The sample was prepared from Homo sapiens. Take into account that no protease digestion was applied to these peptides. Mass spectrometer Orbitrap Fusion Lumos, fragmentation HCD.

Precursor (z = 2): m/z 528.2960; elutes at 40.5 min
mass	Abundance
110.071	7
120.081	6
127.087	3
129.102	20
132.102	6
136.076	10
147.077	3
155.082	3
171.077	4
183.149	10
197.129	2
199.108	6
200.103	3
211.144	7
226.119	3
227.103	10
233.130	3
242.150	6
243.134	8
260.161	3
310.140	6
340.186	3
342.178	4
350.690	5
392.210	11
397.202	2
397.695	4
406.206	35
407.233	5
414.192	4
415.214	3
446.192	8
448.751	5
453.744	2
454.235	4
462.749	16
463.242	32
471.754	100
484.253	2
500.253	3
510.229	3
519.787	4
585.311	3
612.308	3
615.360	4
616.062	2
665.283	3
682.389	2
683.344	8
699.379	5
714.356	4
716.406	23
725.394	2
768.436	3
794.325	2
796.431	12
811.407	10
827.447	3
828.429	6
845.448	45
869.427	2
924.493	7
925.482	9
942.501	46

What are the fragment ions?
132.10: y1, 260.16: y2, 615.36: y5, 716.41: y6, 845.45: y7, 942.50: y8, 471.75: y8(2+), 211.14: b2, 340.19: b3, 725.39: b6, 796.43: b7, 924.49: b8, 462.75: b8(2+), 242.15: y2-H2O, 243.13: y2-NH3, 699.38: y6-NH3, 828.43: y7-NH3, 925.48: y8-NH3, 463.24: y8-NH3(2+), 453.74: b8-H2O(2+), 454.24: b8-NH3(2+), 183.15: a2, 768.44: a7, 519.79: precursor-NH3(2+), 199.11: PE-CO internal, 200.10: QA internal, 227.10: PE internal, 484.25: PETR internal, 612.31: PETRQ internal, 683.34: PETRQA internal

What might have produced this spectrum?
LPETRQAQL
Estimated confidence: 99%
Other possibilities: none

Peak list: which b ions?
b2, b3, b6, b7 and b8.

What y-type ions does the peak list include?
y1, y2, y5, y6, y7 and y8.

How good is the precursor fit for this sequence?
From the calculated m/z, 528.2958, an error of +0.3 ppm follows.